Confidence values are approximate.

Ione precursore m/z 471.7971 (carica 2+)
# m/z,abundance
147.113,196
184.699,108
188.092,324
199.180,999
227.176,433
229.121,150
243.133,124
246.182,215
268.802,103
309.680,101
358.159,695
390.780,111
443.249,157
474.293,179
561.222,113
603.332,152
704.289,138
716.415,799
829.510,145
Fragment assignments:
147.11 → y(1) +K
246.18 → y(2) +V
474.29 → y(4) +DL
603.33 → y(5) +E
716.42 → y(6) +L
829.51 → y(7) +L
227.18 → b(2) +LL
199.18 → a(2)
229.12 → internal-DL
243.13 → internal-LE
358.16 → internal-LED
Top candidate: LLLEDLVK 99%
Elemental formula: C44H79N9O13 | Calculated monoisotopic mass: 941.5797 Da | Precursor error: -0.1 ppm | Explained intensity: 78% | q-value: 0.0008 | Protein: Acetyl-CoA carboxylase 1 (ACACA, Q13085) | Position in protein: 2222-2229 | Taxon: Homo sapiens | Observed mass: 941.580 Da

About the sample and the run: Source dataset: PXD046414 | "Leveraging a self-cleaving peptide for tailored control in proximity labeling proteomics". The origin of the sample is Homo sapiens. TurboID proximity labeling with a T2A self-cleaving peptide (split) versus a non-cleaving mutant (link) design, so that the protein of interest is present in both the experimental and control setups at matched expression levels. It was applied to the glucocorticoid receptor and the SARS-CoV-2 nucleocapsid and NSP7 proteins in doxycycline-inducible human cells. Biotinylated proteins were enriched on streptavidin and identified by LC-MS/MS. Conditions of this sample: material: cells; extract: streptavidin pull-down of biotinylated proteins. The digesting enzyme was trypsin. The measurements were made on Q Exactive HF. Fragments with a clear isotope pattern were recalculated as singly charged ions.